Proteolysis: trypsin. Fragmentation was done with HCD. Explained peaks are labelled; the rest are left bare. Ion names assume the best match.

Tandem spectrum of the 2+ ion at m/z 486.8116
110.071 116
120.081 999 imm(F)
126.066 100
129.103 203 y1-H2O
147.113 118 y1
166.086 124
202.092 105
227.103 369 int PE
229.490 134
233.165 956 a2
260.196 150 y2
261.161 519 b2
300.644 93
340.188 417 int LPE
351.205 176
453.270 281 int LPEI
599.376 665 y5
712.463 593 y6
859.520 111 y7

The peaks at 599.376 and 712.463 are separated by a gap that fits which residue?
They sit 113.087 apart, and that matches leucine or isoleucine (L/I) (residue mass 113.084).

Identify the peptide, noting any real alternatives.
1. LFLPEILK, very strong, 99%

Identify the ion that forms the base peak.
m/z 120.081 is due to imm(F), that is, the immonium ion of phenylalanine.

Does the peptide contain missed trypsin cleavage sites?
No site was missed.